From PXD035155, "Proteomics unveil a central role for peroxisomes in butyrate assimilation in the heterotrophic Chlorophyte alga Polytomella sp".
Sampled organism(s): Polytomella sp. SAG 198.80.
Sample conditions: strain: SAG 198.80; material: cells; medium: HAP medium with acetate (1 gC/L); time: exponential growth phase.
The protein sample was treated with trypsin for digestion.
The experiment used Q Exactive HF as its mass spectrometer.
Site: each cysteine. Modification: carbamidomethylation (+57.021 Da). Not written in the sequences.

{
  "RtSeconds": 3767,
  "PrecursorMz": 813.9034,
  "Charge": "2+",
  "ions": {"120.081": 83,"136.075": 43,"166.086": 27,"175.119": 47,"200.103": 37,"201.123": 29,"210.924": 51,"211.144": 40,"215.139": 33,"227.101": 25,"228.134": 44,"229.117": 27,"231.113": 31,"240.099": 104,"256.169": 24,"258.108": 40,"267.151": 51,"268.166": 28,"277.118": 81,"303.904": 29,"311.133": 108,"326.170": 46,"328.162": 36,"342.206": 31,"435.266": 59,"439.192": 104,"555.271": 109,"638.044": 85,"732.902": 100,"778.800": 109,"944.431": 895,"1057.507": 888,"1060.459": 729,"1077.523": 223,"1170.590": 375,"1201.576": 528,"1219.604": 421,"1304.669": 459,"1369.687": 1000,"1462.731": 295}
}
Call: EQAQLISEALNLEF with a sodium ion in place of a proton (+21.982 Da); the site is not settled
Estimated probability: 40%
Other contenders: none
Observed mass: 1625.792 Da
Peak labels: 120.081 imm. F | 166.086 y1 | 200.103 int QA | 201.123 int IS | 228.134 int LN | 240.099 b2-H2O | 258.108 b2 | 277.118 y2-H2O | 311.133 b3-H2O | 328.162 int QAQ | 439.192 b4-H2O | 944.431 y8 | 1057.507 y9 | 1170.590 y10 | 1201.576 b11-H2O | 1219.604 b11 | 1369.687 y12